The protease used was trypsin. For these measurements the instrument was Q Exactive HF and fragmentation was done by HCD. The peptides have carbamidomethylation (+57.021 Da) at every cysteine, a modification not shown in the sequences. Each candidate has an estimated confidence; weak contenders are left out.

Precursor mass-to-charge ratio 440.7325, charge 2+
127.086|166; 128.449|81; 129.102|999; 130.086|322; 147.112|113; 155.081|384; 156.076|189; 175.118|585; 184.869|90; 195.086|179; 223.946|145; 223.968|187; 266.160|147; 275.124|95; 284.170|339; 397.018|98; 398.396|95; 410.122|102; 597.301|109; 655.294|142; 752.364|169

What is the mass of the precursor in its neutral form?
879.450 Da = 2 × (m/z − 1.00728).

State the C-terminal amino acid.
K, that is, lysine.

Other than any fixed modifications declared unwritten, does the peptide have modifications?
No, there is none to report.

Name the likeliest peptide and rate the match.
KTETHHK (probable)

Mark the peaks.
| m/z | ion |
|---|---|
| 129.10 | y1-18 |
| 130.09 | y1-17 |
| 147.11 | y1 |
| 266.16 | y2-18 |
| 284.17 | y2 |
| 597.30 | b5 |
| 752.36 | y6 |